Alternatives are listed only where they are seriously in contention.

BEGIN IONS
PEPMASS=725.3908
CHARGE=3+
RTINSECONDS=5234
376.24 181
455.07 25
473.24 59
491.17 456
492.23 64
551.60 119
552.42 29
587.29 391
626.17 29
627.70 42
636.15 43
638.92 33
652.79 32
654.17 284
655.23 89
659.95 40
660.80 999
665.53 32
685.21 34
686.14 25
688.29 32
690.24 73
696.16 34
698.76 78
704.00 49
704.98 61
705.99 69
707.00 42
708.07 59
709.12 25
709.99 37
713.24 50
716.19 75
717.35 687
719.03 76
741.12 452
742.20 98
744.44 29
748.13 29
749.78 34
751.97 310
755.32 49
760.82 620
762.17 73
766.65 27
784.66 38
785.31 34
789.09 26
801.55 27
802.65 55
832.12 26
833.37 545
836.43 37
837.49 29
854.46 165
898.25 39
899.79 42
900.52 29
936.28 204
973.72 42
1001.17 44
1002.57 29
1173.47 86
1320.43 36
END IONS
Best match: [TMT6plex]-ITLDC[Carbamidomethyl]AQAAFISYDK[TMT6plex]
ID confidence: 99%
Could also be: nothing close
Elemental formula: C92[13C]8H158N20[15N]2O29S | Theoretical neutral mass: 2173.1495 Da | Mass error: +0.5 ppm | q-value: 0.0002 | Protein: Cleavage and polyadenylation specificity factor subunit 1 (Cpsf1, Q9EPU4) | Taxon: Mus musculus | Neutral mass: 2173.151 Da | Stretches of unproven order: I1-D4, C5-A8
Peak annotations: 376.24 (y1 +K[TMT6plex]), 491.17 (y2 +D), 654.17 (y3 +Y), 741.12 (y4 +S), 854.46 (y5 +I), 751.97 (y11 2+), 551.60 (b8 2+), 1173.47 (b9 +A), 587.29 (b9 2+), 1320.43 (b10 +F), 660.80 (b10 2+), 717.35 (b11 2+ +I), 760.82 (b12 2+ +S), 473.24 (y2-H2O), 836.43 (y5-H2O), 833.37 (b13-H2O 2+), 492.23 (y2 iso1), 655.23 (y3 iso1), 742.20 (y4 iso1)

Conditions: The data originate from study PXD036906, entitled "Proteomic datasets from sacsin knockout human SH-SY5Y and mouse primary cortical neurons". Derived from Mus musculus. The protease used was trypsin. Fragmentation | CID. Fragment tolerance: 0.5 m/z.